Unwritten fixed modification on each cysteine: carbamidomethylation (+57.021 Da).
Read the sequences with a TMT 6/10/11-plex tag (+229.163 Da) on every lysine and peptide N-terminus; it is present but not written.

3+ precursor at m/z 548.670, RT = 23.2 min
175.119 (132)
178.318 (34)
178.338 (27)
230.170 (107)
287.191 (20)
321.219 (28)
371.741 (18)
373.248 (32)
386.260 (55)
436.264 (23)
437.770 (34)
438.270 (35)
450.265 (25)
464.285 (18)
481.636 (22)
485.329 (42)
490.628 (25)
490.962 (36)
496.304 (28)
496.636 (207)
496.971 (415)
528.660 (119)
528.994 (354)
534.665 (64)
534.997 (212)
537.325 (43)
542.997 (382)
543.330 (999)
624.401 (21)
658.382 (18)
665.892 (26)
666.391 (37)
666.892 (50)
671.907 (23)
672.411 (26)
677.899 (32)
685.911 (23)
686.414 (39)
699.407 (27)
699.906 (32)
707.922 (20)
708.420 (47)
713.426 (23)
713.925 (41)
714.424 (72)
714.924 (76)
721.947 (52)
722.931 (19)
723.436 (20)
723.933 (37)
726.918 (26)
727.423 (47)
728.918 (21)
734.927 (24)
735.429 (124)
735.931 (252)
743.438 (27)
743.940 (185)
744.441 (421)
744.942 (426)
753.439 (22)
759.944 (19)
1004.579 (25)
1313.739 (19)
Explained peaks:
- prec-NH3(3+), 543.00
- y1, 175.12
- intact tag, 230.17
- b2, 386.26
- b3, 485.33
- y5(2+) 13C, 438.27
- y5(2+), 437.77
- y4(2+), 373.25
- b4(2+), 321.22
- b6(2+), 450.27
- b8(2+), 685.91
- b5-NH3, 753.44
- b4-NH3, 624.40
- b1, 287.19
Proposed peptides:
- GVVREENKVR - 0.90
Elemental formula: C65[13C]8H128N20[15N]2O20 | Monoisotopic mass: 1642.9884 Da | Matched intensity: 16% | Backbone bonds with an ion: 8 of 9 | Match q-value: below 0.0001 | Protein: Mitotic interactor and substrate of PLK1 (MISP, Q8IVT2) | Position in protein: 253-262 | Observed mass: 1642.988 Da | Order not shown by the fragments: N7-K8

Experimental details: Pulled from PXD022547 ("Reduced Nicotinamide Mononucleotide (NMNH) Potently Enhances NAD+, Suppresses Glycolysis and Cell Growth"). Taxonomy: Homo sapiens. The study tests whether reduced nicotinamide mononucleotide (NMNH) raises NAD+ and NADH more strongly than NMN and how it affects glycolysis, the TCA cycle and cell growth. Proteomics of human cultured cells treated with NMNH or control used TMT sixplex labelling, so each run holds a mix of conditions, apparently split into HPLC fractions. Recorded for this sample: material: cultured cells. The peptides come from proteins digested with trypsin. How were the spectra acquired? On Orbitrap Fusion Lumos, using HCD.